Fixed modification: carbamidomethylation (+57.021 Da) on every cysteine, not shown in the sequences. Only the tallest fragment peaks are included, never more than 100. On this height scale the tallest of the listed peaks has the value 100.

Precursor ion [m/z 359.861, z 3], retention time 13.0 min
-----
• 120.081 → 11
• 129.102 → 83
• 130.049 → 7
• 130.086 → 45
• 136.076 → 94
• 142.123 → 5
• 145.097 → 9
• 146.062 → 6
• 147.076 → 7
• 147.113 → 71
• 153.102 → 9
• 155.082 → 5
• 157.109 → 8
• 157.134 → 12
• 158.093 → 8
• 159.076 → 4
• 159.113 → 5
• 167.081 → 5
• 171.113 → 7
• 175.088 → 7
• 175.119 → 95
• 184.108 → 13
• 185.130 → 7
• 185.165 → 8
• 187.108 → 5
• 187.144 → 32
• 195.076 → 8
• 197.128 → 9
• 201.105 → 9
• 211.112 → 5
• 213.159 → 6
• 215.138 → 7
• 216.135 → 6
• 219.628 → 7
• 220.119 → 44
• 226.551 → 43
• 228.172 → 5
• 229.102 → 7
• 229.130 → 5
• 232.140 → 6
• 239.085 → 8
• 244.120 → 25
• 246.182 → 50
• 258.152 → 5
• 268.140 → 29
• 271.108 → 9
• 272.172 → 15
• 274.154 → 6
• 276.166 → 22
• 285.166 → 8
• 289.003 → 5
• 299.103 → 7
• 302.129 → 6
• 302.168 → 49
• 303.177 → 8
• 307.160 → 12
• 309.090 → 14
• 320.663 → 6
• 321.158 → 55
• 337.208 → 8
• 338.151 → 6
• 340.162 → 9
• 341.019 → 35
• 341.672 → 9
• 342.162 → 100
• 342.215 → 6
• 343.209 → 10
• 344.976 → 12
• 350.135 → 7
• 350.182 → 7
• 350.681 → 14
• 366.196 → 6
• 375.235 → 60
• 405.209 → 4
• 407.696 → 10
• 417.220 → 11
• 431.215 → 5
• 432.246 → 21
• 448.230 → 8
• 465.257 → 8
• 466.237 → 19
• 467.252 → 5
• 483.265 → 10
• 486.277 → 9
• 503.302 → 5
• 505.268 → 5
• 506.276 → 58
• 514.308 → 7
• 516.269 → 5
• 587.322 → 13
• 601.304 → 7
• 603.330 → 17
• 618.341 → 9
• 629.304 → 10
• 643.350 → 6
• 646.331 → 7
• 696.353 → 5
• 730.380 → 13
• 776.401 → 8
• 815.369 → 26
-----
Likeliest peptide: QRPTYADVK
Estimated confidence: secure
Modifications: none | Cleavages seen: 6 of 8 | Protein: Cytochrome P450 (FOMPIDRAFT_1158182, S8EG44) | Residues: 418-426 | Measured neutral mass: 1076.561 Da | Order not fixed by the main ion series: Q1-R2, A6-D7
Fragment ions:
  147.113 y1
  246.182 y2
  432.246 y4
  696.353 y6
  285.166 b2
  483.265 b4
  646.331 b5
  466.237 b8++
  129.102 y1-H2O
  130.086 y1-NH3
  228.172 y2-H2O
  340.162 y6-NH3++
  268.140 b2-NH3
  465.257 b4-H2O
  629.304 b5-NH3
  350.182 b6-H2O++
  350.681 b6-NH3++
  815.369 b7-NH3
  407.696 b7-H2O++
  350.135 internal-YAD
  136.076 immonium Y

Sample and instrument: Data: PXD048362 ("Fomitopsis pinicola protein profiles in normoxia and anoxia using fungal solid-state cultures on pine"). Sample organism: Fomitopsis pinicola. Digestion protease: trypsin. Data were collected on Orbitrap Exploris 480.